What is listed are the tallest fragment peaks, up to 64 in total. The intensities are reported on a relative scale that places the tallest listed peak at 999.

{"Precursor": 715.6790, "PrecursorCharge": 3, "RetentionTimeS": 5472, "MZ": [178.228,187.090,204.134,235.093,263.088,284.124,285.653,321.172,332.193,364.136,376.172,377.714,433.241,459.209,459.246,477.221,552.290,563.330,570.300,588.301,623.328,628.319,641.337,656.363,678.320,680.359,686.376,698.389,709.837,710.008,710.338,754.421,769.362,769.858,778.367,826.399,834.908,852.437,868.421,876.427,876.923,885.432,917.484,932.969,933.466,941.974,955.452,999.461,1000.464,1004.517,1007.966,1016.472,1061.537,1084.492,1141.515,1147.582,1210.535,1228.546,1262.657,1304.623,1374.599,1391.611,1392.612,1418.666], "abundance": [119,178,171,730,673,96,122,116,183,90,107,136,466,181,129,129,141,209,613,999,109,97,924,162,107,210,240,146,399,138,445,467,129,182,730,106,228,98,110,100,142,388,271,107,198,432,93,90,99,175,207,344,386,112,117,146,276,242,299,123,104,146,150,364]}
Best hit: LC(+45.99)LTLHNNEGSYLAHTQGK [high, 99%]
Molecular formula: C91H145N27O29S2 | Error: +0.4 ppm | Bonds covered: 17 of 18 | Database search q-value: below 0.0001 | Protein's organism: Mus musculus
Peaks accounted for: 204.134 y2, 235.093 a2, 263.088 b2, 285.653 y5(2+), 321.172 y6(2+), 332.193 y3, 364.136 internal C(+45.99)LT, 376.172 b3, 377.714 y7(2+), 433.241 y4, 459.209 b4-H2O, 459.246 y8(2+), 477.221 b4, 552.290 y5-H2O, 570.300 y5, 623.328 y6-H2O, 628.319 y17(3+), 641.337 y6, 709.837 y13(2+), 710.008 p-NH3(3+), 710.338 y13(2+) iso1, 754.421 y7, 769.362 y14-H2O(2+), 769.858 y14-NH3(2+), 778.367 y14(2+), 826.399 y15-NH3(2+), 834.908 y15(2+), 876.427 y16-H2O(2+), 876.923 y16-NH3(2+), 885.432 y16(2+), 917.484 y8, 932.969 y17-H2O(2+), 933.466 y17-NH3(2+), 941.974 y17(2+), 955.452 b8, 1004.517 y9, 1007.966 y18-NH3(2+), 1016.472 y18(2+), 1061.537 y10, 1084.492 b9, 1141.515 b10, 1210.535 b11-H2O, 1228.546 b11, 1304.623 y12, 1391.611 b12, 1392.612 b12 iso1, 1418.666 y13

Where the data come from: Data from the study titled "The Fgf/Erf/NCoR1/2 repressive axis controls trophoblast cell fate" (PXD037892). Organism(s): Mus musculus. Experimental condition: strain: TSGFP trophoblast stem cell line; material: trophoblast stem cells; genotype: Tbl1x-3xFlag overexpression; treatment: PD0325901; dose: 3 µM; extract: anti-FLAG co-immunoprecipitation of nuclear extract, on-bead digest; method: Orbitrap Fusion Lumos. Digest: trypsin. Fragmentation | HCD.